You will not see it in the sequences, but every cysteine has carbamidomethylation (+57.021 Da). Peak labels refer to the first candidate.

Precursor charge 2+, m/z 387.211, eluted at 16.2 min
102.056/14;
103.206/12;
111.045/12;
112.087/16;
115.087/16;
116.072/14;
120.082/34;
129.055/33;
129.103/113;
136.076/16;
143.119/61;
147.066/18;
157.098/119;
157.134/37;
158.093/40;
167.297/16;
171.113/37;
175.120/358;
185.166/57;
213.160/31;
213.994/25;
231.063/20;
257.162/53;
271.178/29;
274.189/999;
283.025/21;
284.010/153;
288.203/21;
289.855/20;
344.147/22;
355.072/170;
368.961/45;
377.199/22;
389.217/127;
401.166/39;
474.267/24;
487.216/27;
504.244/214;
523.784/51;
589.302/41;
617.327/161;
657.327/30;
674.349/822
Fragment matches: {"y1": 175.120, "y2": 274.189, "y3": 389.217, "y4": 504.244, "y5": 617.327, "y6": 674.349, "b2": 157.098, "y1-NH3": 158.093, "y2-NH3": 257.162, "y4-NH3": 487.216, "y6-NH3": 657.327, "a2": 129.103, "int. GI-CO": 143.119, "int. GI": 171.113, "int. DD": 231.063, "int. IDD": 344.147, "int. GIDD": 401.166, "Imm-R-NH3": 112.087}
Suggested sequence: VGIDDVR 99%
Matched intensity: 78% | Bonds covered: 6 of 6 | Source protein: Cap-specific mRNA (nucleoside-2'-O-)-methyltransferase 1 (CMTR1, Q8N1G2) | Location: 451-457 | Organism: Homo sapiens | Precursor neutral mass: 772.407 Da

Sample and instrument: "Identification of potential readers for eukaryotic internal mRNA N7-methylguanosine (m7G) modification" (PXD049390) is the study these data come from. The sample originates from Homo sapiens. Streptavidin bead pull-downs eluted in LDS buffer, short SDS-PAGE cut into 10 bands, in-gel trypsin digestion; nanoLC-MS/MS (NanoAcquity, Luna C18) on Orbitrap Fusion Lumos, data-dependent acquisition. Protein digestion was performed with trypsin. Acquisition instrument: Orbitrap Fusion Lumos.